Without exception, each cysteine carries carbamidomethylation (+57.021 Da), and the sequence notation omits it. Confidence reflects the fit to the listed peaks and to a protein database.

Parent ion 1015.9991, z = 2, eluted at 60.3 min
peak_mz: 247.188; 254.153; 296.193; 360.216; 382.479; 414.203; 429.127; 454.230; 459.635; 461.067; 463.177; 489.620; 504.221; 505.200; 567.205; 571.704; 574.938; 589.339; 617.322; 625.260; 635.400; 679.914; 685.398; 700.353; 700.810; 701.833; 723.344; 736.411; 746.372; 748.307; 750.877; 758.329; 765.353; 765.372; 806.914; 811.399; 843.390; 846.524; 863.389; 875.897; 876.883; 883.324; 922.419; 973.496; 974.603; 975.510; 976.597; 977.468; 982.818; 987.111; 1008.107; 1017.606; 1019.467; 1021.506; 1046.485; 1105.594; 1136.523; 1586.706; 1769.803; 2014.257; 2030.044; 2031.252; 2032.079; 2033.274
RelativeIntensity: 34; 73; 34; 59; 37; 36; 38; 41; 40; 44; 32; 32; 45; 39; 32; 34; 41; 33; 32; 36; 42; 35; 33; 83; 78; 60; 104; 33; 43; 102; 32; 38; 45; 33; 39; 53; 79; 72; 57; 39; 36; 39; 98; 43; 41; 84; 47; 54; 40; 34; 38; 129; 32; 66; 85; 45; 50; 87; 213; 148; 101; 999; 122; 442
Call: FIEADFAQVDYTDAVTIL [likely, 70%]; else something else [unlikely, 30%]
Peak labels: [(723.344, "b6"), (922.419, "b8"), (1021.506, "b9"), (1136.523, "b10"), (1586.706, "b14"), (1769.803, "b16-NH3")]

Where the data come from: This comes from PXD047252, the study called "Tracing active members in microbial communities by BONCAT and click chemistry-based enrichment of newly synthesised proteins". Organisms in this study: Saccharomyces cerevisiae and Escherichia coli str. K-12 substr. W3110. Sample conditions: extract: newly synthesised protein eluate (amino acid-blocked streptavidin beads). The protease used was trypsin. Recorded on Bruker Daltonics timsTOF series.